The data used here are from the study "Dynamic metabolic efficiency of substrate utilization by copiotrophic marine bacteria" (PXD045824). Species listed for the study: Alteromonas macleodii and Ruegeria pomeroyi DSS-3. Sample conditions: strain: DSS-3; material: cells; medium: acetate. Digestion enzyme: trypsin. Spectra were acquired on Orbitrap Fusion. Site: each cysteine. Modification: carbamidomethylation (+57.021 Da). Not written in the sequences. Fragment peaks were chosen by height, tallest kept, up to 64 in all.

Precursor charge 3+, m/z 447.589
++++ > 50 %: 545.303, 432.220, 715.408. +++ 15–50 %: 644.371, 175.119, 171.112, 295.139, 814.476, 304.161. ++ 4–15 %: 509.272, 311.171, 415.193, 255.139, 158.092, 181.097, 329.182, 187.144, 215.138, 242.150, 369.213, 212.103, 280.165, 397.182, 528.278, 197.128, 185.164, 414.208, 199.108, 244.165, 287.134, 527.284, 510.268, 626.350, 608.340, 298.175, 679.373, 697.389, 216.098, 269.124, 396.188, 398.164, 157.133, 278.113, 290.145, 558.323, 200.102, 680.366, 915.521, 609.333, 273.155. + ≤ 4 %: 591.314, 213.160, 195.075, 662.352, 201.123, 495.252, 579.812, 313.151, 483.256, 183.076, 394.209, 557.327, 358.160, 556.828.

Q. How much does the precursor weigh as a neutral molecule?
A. Computed: 1339.745 Da. Method: (m/z − 1.00728) × 3.

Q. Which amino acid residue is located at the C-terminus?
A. Arginine, R.

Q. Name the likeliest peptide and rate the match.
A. LTNPTVAVLQER
Posterior probability: 99%

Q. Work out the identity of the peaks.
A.
y1-NH3 158.092
internal-VA 171.112
y1 175.119
internal-PT-H2O 181.097
internal-VL-CO 185.164
a2 187.144
b2-H2O 197.128
internal-PT 199.108
internal-TV 201.123
internal-NP 212.103
internal-VL 213.160
b2 215.138
internal-TN 216.098
internal-LQ 242.150
y4++ 273.155
internal-PTV-H2O 280.165
y2-NH3 287.134
internal-TNP-H2O 295.139
internal-PTV 298.175
y2 304.161
b3-H2O 311.171
internal-TNP 313.151
b3 329.182
internal-PTVA 369.213
y3-H2O 414.208
y3-NH3 415.193
y3 432.220
b5-H2O 509.272
b5 527.284
y4-NH3 528.278
y4 545.303
b6-H2O 608.340
b6 626.350
y5 644.371
b7-H2O 679.373
b7-NH3 680.366
b7 697.389
y6 715.408
y7 814.476
y8 915.521

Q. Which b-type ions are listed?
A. b2, b3, b5, b6 and b7.

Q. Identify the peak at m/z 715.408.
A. The peak at m/z 715.408 is y6: the last 6 residues (AVLQER), charge 1+.